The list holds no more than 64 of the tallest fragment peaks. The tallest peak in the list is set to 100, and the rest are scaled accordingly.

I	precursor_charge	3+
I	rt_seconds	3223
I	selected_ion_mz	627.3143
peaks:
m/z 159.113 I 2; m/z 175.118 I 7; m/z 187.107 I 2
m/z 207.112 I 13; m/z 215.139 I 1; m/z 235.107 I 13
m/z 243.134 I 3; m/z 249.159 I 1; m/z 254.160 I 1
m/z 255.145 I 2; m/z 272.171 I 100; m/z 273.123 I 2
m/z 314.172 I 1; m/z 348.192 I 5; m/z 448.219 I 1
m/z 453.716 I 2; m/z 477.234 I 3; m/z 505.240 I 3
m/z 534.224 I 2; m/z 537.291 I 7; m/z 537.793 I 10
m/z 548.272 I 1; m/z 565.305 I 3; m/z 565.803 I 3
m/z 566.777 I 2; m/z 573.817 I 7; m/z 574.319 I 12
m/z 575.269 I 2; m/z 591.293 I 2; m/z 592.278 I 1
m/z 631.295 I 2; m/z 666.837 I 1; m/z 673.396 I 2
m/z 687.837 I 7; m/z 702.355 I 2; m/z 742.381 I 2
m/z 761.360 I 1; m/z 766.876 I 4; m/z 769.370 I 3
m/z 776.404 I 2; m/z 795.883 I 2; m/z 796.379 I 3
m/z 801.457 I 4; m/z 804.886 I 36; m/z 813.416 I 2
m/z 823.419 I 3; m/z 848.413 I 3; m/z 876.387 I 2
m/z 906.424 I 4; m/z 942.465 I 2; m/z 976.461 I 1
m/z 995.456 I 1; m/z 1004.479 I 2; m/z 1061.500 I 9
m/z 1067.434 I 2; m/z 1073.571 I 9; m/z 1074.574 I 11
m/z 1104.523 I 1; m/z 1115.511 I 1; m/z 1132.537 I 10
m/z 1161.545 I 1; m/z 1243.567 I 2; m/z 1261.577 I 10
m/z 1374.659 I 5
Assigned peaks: 175.118 -> y1 +R, 272.171 -> y2 +P, 591.293 -> y5 +GFD, 776.404 -> y7 +GK, 666.837 -> y12²⁺, 702.355 -> y13²⁺ +A, 766.876 -> y14²⁺ +E, 823.419 -> y15²⁺ +I, 235.107 -> b2 +AY, 348.192 -> b3 +I, 477.234 -> b4 +E, 548.272 -> b5 +A, 848.413 -> b8 +GKD, 1104.523 -> b10 +QQ, 1161.545 -> b11 +G, 804.886 -> b15²⁺, 254.160 -> y2-H2O, 255.145 -> y2-NH3, 795.883 -> b15-H2O²⁺, 796.379 -> b15-NH3²⁺, 207.112 -> a2, 215.139 -> int. IE-CO, 243.134 -> int. IE, 314.172 -> int. IEA, 448.219 -> int. KGFD
Suggested sequence: AYIEAGKDQQGKGFDPR - confident
Mods: none
Calculated mass: 1878.9224 Da
Intensity explained: 58%
Backbone bonds with an ion: 10 of 16
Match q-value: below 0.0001
Protein: Fructose-1,6-bisphosphate aldolase, class II (fba, C0CU23)
Position in protein: 244-260
Protein's organism: [Clostridium] asparagiforme

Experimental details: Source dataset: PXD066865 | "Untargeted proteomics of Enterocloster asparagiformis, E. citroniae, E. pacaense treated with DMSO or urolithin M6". Experimental condition: material: cell lysate; treatment: vehicle (DMSO); time: 4 h. Proteins were cut into peptides with trypsin. The spectra were recorded on Orbitrap Fusion.